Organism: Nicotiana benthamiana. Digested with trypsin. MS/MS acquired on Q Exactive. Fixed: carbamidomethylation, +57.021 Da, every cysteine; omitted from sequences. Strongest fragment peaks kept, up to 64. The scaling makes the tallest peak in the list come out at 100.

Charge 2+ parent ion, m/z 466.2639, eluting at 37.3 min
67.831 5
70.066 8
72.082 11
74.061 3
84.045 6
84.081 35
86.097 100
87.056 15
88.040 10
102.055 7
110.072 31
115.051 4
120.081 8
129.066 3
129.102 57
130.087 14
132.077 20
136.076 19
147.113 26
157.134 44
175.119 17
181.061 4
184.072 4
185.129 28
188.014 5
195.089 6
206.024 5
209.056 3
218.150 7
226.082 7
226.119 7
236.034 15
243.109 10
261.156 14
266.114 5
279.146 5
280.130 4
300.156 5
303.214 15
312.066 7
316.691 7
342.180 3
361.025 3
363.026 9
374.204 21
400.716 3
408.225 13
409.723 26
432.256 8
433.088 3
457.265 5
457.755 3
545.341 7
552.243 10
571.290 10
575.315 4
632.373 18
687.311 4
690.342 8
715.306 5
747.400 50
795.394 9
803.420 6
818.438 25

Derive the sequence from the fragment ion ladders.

The precursor sits at m/z 466.2639 with charge 2+, so the neutral mass is 930.513 Da.

y series from the C-terminal end, starting value H2O + H+ (19.018):
y1 175.119: +156.101 = R
y2 303.214: +128.095 = K
y3 432.256: +129.042 = E
y4 545.341: +113.085 = L/I
y5 632.373: +87.032 = S
y6 747.400: +115.027 = D
y7 818.438: +71.038 = A
MH+ exceeds the last y ion by 113.08, corresponding to L/I

The b-ion series, read from the N-terminus, with a start of 1.007 (one proton):
b2 185.129: +184.122 = a gap that fits A + L/I (order open)
b3 300.156: +115.027 = D

The peptide comes out as LADSLEKR, calculated mass 930.513 Da. These steps cannot tell L from I.

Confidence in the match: firm, 99%
Interpreted peaks: 84.045: immonium E-H2O, 84.081: immonium K-NH3, 86.097: immonium L/I, 88.040: immonium D, 102.055: immonium E, 157.134: a2, 175.119: y1, 185.129: b2, 300.156: b3, 303.214: y2, 316.691: y5²⁺, 374.204: y6²⁺, 400.716: y7-H2O²⁺, 409.723: y7²⁺, 432.256: y3, 457.755: precursor-NH3²⁺, 545.341: y4, 632.373: y5, 747.400: y6, 818.438: y7